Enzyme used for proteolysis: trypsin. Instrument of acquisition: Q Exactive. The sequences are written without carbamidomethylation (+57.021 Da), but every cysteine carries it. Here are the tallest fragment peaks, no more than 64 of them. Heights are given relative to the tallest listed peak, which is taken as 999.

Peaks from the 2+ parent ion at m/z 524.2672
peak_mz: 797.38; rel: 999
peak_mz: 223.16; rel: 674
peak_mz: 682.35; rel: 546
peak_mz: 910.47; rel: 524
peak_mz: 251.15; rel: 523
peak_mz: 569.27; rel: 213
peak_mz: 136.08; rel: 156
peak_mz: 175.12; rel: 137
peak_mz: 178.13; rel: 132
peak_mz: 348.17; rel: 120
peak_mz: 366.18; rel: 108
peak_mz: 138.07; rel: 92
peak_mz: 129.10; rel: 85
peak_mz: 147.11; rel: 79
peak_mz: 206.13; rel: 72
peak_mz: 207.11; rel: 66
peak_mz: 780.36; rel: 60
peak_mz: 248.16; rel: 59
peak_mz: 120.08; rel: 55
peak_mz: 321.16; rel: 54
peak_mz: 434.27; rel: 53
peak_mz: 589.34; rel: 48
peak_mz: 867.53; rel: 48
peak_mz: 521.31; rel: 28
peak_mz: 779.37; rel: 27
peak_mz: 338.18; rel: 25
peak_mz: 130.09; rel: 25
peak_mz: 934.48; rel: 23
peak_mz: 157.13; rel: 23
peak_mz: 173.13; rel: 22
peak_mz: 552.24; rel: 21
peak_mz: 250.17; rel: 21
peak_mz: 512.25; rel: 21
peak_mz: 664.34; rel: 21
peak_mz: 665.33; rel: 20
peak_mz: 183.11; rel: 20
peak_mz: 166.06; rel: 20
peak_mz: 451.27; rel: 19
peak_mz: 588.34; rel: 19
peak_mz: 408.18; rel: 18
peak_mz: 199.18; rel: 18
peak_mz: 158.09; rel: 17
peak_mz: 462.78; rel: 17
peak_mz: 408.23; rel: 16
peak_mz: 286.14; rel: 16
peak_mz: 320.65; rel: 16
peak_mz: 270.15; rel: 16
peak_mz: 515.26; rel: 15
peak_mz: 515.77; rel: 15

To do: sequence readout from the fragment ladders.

The precursor sits at m/z 524.2672 with charge 2+, so the neutral mass is 1046.520 Da.

Take water plus a proton (19.018) as the start and read the y series from the C-terminus:
y1 175.12: +156.10 = R
y2 338.18: +163.06 = Y
y4 512.25: +174.07 = a mass that would fit S + S
y5 569.27: +57.02 = G
y6 682.35: +113.08 = L/I
y7 797.38: +115.03 = D
y8 910.47: +113.09 = L/I
Last y ion to MH+: 137.06 = H

Reading from the N-terminal end, the b series starts at a proton (1.007):
b2 251.15: +250.14 = a gap consistent with H + L/I
b3 366.18: +115.03 = D

Sequence with mass gaps: HLDLG[gap 174.07]YR. Mass does not tell L from I, so L stands for either.

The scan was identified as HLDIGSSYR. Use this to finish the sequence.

The gap of 174.07 is SS, calculated 174.064.
Peptide mass: 1046.515 Da (calculated).

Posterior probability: 99%
Assignments: y1+ 175.12, y2+ 338.18, y4+ 512.25, y5+ 569.27, y6+ 682.35, y7+ 797.38, y8+ 910.47, b2+ 251.15, b3+ 366.18, y1-NH3+ 158.09, y2-NH3+ 321.16, y3-NH3+ 408.18, y5-NH3+ 552.24, y6-H2O+ 664.34, y6-NH3+ 665.33, y7-H2O+ 779.37, y7-NH3+ 780.36, b3-H2O+ 348.17, a2+ 223.16, precursor-H2O++ 515.26, int. DIG 286.14, Imm-Y 136.08